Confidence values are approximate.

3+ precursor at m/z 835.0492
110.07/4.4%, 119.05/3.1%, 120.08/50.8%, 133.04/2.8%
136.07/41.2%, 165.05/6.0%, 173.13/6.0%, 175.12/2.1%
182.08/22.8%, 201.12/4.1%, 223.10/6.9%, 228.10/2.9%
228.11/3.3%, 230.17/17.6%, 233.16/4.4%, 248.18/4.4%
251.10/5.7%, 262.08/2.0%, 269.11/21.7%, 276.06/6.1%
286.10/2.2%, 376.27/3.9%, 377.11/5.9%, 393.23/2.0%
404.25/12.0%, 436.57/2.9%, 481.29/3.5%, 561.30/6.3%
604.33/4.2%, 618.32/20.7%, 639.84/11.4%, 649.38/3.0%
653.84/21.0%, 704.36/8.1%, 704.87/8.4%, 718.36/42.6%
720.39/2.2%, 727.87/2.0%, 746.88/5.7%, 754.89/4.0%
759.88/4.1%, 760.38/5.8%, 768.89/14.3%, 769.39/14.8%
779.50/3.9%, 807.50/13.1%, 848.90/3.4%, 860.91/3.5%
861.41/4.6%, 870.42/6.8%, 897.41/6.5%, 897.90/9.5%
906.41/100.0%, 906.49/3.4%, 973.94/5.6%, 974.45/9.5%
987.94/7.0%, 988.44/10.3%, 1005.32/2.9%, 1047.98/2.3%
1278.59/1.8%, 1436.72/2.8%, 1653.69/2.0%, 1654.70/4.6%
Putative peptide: (tmt)-YGK(tmt)PGC(cam)NAETC(cam)DYFLSY (prob. 99%)
PTMs: a TMT 6/10/11-plex tag on the N-terminus, a TMT 6/10/11-plex tag on K3, carbamidomethylation on C6 and carbamidomethylation on C11
Chemical formula: C106[13C]8H165N23[15N]2O34S2
Theoretical neutral mass: 2502.1601 Da
Mass error: -13.7 ppm
Matched intensity: 77%
Cleavages seen: 13 of 16
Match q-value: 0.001
Source protein: DOMON domain-containing protein FRRS1L (Frrs1l, B1AXV0)
Position in protein: 109-125
Taxon: Mus musculus
Observed mass: 2502.126 Da
Peptide ends: one end was not made by the enzyme
Peak labels:
- 182.08: y1
- 269.11: y2
- 393.23: b1
- 807.50: b3
- 404.25: b3(2+)
- 481.29: b5(2+)
- 561.30: b6(2+)
- 618.32: b7(2+)
- 653.84: b8(2+)
- 718.36: b9(2+)
- 768.89: b10(2+)
- 848.90: b11(2+)
- 906.41: b12(2+)
- 987.94: b13(2+)
- 251.10: y2-H2O
- 759.88: b10-H2O(2+)
- 897.41: b12-H2O(2+)
- 897.90: b12-NH3(2+)
- 779.50: a3
- 173.13: internal LS-CO
- 201.12: internal LS
- 262.08: internal TC(cam)
- 276.06: internal C(cam)D
- 377.11: internal TC(cam)D
- 120.08: imm F
- 133.04: imm C(cam)
- 136.07: imm Y
- 230.17: cleaved tag
- 760.38: b10-H2O(2+) iso1
- 769.39: b10(2+) iso1
- 988.44: b13(2+) iso1

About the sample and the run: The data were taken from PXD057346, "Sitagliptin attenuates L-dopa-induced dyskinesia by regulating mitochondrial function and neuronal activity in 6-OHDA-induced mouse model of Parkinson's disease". The sample is from Mus musculus. Conditions of this sample: run type: fraction series; material: striatum; mixed conditions: vehicle + L-dopa and sitagliptin + L-dopa; fraction: fraction 07. The enzyme used for digestion was trypsin. MS instrument: Orbitrap Exploris 240 | fragmentation: HCD.